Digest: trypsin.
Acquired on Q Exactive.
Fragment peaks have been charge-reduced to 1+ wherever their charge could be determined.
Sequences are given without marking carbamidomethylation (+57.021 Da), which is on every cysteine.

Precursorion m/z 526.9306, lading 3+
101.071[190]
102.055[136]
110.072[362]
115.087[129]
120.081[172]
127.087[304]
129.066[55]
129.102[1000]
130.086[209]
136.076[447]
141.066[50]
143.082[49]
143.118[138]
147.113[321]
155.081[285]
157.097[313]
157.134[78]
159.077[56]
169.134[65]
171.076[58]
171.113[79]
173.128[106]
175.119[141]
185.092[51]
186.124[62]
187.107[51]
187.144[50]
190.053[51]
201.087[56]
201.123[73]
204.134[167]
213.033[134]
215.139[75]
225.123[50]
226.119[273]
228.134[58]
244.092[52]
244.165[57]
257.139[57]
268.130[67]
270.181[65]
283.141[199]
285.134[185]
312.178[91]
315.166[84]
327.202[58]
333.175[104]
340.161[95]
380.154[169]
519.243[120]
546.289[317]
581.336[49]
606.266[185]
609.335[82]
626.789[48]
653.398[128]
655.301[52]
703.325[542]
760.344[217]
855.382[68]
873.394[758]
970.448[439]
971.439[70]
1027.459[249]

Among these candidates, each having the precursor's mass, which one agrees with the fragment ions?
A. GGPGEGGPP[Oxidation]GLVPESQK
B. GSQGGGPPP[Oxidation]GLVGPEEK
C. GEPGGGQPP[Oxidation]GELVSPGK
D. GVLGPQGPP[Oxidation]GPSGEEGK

Choose D, GVLGPQGPP[Oxidation]GPSGEEGK. The number of matched b and y ions is 1 for A, 1 for B, 2 for C and 16 for D.

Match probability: 0.90
Fragment matches:
129.102,a_2
873.394,y_9
703.325,y_7
970.448,y_10
147.113,y_1
157.097,b_2
127.087,internal-GP-CO
155.081,internal-GP
226.119,internal-PQ
1027.459,y_11
760.344,y_8
130.086,y_1-NH3
283.141,internal-GPQ
101.071,Q immonium
606.266,y_6
204.134,y_2
143.118,internal-LG-CO
102.055,E immonium
519.243,y_5
333.175,y_3
340.161,internal-GPQG
315.166,y_3-H2O
609.335,b_7
171.113,internal-LG
855.382,y_9-H2O
268.130,internal-GPP[Oxidation]
270.181,b_3
186.124,y_2-H2O
171.076,internal-P[Oxidation]G
327.202,b_4
655.301,y_14++
187.107,y_2-NH3
185.092,internal-PS
143.082,internal-P[Oxidation]G-CO
581.336,a_7
626.789,y_13++